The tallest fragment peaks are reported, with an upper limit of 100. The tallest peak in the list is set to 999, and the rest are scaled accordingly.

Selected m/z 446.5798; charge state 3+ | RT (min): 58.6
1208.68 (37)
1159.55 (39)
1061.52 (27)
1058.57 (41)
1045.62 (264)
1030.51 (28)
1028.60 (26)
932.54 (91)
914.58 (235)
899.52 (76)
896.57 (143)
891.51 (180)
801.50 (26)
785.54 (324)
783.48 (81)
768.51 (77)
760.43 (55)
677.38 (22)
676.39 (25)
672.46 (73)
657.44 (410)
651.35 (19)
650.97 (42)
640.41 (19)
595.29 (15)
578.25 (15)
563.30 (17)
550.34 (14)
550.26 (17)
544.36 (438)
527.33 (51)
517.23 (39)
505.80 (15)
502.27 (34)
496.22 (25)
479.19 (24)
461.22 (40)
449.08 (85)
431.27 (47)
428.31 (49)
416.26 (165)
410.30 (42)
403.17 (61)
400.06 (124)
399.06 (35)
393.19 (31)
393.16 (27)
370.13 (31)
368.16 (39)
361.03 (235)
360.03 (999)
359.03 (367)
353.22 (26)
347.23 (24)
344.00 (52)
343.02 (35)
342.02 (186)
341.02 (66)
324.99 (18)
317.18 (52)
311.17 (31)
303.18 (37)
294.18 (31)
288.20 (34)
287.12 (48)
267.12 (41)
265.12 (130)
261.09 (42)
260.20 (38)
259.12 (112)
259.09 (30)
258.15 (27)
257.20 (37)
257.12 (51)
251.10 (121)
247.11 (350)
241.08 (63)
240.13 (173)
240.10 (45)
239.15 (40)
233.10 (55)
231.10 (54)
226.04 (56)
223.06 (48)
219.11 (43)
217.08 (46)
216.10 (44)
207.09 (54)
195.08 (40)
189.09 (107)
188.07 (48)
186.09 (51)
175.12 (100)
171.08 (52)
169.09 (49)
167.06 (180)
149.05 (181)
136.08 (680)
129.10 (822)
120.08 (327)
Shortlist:
1) EYMEKIKQRL: very strong, 99%
Modifications: none
Molecular formula: C59H100N16O17S
Bonds covered: 8 of 9
Protein: Histone deacetylase 2 (HDAC2, Q92769)
Location: 358-367
Precursor neutral mass: 1336.718 Da
Residues the ladder does not order: R9-L10
Interpreted peaks: 136.08 = Imm-Y | 265.12 = a2 | 288.20 = y2 | 416.26 = y3 | 502.27 = int MEKI | 527.33 = y4-NH3 | 544.36 = y4 | 640.41 = y5-NH3 | 657.44 = y5 | 768.51 = y6-NH3 | 785.54 = y6 | 896.57 = y7-H2O | 914.58 = y7 | 1028.60 = y8-NH3 | 1045.62 = y8 | 1208.68 = y9

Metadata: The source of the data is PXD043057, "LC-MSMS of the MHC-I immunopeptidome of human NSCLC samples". The sample originates from Homo sapiens. Conditions of this sample: material: lung tumor tissue; clinical group: non-small cell lung carcinoma; extract: MHC class I immunoprecipitation (W6/32), eluted peptides. The peptides were not produced by a protease digestion step. For these measurements the instrument was orbitrap.